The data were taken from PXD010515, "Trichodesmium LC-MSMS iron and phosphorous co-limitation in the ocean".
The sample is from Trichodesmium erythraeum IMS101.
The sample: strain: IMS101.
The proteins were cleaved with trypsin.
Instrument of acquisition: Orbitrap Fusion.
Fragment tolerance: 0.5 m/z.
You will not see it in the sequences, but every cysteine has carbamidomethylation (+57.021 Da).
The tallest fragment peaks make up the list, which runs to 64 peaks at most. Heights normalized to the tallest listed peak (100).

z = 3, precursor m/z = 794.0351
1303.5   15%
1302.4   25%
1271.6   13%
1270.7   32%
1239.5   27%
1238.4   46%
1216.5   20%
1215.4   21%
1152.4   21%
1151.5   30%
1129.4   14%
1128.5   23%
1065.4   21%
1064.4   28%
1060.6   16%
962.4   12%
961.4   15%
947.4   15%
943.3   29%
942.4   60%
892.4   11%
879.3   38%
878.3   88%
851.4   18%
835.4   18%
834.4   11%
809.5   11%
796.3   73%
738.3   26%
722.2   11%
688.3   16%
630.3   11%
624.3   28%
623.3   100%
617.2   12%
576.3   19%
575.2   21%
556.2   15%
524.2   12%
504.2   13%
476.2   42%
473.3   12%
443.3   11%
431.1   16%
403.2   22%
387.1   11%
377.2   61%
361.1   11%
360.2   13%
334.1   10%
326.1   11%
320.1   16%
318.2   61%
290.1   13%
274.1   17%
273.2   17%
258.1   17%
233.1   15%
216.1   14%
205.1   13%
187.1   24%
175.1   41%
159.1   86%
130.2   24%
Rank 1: LGFIGEAFGSVSSWM(+15.99)GDFVSDR (prob. 0.99)
Modified residues: oxidation on M15
Elemental formula: C107H154N26O34S
Calculated mass: 2379.0841 Da
Error: -0.3 ppm
Cleavages seen: 16 of 21
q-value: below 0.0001
Protein match: Uncharacterized protein (Tery_1809, Q114K8)
Species: Trichodesmium erythraeum
Measured neutral mass: 2379.083 Da
Labelled peaks: imm(W) = 159.1 | y(1) = 175.1 | y(2) = 290.1 | b(3) = 318.2 | y(3) = 377.2 | b(4) = 431.1 | y(4) = 476.2 | b(6) = 617.2 | y(5) = 623.3 | y(5) iso1 = 624.3 | b(7) = 688.3 | y(6) = 738.3 | b(8) = 835.4 | b(9) = 892.4 | y(8) = 942.4 | y(8) iso1 = 943.3 | b(10)-H2O = 961.4 | b(10)-H2O iso1 = 962.4 | b(11)-H2O = 1060.6 | y(9) = 1128.5 | y(9) iso1 = 1129.4 | y(10) = 1215.4 | y(10) iso1 = 1216.5 | y(11) = 1302.4 | y(11) iso1 = 1303.5